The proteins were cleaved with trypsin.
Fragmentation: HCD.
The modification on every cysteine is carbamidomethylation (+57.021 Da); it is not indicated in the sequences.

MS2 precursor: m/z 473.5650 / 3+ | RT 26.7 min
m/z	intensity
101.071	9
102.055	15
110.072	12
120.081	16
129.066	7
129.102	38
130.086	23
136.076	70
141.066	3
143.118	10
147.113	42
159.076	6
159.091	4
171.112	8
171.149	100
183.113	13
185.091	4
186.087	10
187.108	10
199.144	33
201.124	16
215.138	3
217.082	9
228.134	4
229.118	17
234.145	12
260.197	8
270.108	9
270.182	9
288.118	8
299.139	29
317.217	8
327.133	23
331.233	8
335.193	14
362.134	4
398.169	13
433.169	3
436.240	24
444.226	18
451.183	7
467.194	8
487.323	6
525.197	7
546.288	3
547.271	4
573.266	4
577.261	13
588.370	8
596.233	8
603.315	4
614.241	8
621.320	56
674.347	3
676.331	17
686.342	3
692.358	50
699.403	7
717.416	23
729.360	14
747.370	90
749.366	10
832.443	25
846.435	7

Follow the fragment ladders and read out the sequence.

The precursor ion at m/z 473.5650 carries charge 3+, so its neutral mass is 1417.673 Da.

y ladder, starting at 19.018 for water plus a proton, read from the C-terminus:
y1 147.113: +128.095 = K
y2 234.145: +87.032 = S
y3 335.193: +101.048 = T
y4 436.240: +101.047 = T
y6 621.320: +185.080 = a gap consistent with A + N, or G + Q
y7 692.358: +71.038 = A
From the last y ion to the whole peptide (MH+): 726.32 = a gap (residues unknown)

b ladder, read from the N-terminal end, beginning with a proton (1.007):
b2 327.133: +326.126 = tentatively Y + Y
b3 398.169: +71.036 = A
b5 614.241: +216.072 = a gap consistent with D + T, or E + S

Between the cleavages of b 614.241 and y 692.358, by the precursor mass: 113.09 = L/I

Reading, N- to C-terminus: [326.126]A[216.072]LA[185.080]TTSK (unresolved stretches are given as masses). Any L could be I.

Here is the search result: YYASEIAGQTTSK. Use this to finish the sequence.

YY weighs 326.127, for the gap of 326.126.
SE weighs 216.075, for the gap of 216.072.
GQ weighs 185.080, for the gap of 185.080.
The peptide's calculated mass is 1417.673 Da.

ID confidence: very high
Explained peaks: y1 at 147.113, y2 at 234.145, y3 at 335.193, y4 at 436.240, y6 at 621.320, y7 at 692.358, b2 at 327.133, b3 at 398.169, b5 at 614.241, y1-H2O at 129.102, y1-NH3 at 130.086, y5-H2O at 546.288, y5-NH3 at 547.271, y6-H2O at 603.315, y7-H2O at 674.347, b4-H2O at 467.194, b5-H2O at 596.233, a2 at 299.139, internal ASE-H2O at 270.108, internal ASE at 288.118, internal YASE at 451.183, imm(Q) at 101.071, imm(E) at 102.055, imm(Y) at 136.076
Likely interfering peptide: LDETGVALK [z=2] - b2 at 229.118, y2 at 260.197, y3 at 331.233, y5 at 487.323, y6 at 588.370, y7 at 717.416, y8 at 832.443